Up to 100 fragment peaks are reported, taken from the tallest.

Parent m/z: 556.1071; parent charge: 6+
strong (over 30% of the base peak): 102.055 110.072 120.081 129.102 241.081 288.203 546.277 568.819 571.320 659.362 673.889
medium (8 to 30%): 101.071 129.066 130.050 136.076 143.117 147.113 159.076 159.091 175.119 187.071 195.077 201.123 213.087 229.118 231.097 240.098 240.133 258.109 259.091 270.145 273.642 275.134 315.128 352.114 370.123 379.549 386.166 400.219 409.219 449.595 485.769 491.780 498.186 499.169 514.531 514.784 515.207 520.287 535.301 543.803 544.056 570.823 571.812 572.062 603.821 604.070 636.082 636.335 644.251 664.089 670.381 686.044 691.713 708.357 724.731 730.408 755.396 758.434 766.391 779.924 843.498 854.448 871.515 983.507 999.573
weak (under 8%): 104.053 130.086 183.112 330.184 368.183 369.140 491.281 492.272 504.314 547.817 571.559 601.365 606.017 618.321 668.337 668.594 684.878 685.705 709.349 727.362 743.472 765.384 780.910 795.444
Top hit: AGEQEEEEEEVEEKKPDPLHQLVLHFSR (99%)
Molecular formula: C144H223N39O52
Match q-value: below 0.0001
Order not fixed by the main ion series: A1-G2, E12-K15, P16-D17, P18-L19, F26-S27
Peak assignments: 175.12 [y1], 409.22 [y3], 546.28 [y4], 273.64 [y4 2+], 659.36 [y5], 330.18 [y5 2+], 758.43 [y6], 871.52 [y7], 999.57 [y8], 568.82 [y9 2+], 379.55 [y9 3+], 673.89 [y11 2+], 449.60 [y11 3+], 779.92 [y13 2+], 520.29 [y13 3+], 691.71 [y17 3+], 724.73 [y18 3+], 129.07 [b2], 258.11 [b3], 386.17 [b4], 515.21 [b5], 644.25 [b6], 491.28 [y8-H2O 2+], 491.78 [y8-NH3 2+], 240.10 [b3-H2O], 369.14 [b4-NH3], 498.19 [b5-NH3], 101.07 [a2], 315.13 [int. GEQ], 102.06 [imm. E], 110.07 [imm. H], 120.08 [imm. F]

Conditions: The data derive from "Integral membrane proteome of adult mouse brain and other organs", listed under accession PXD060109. In terms of species, the sample is from Mus musculus. Recorded for this sample: genotype: wild type; material: skeletal muscle; extract: integral membrane fraction (carbonate-extracted); time: adult. The digesting enzyme was trypsin.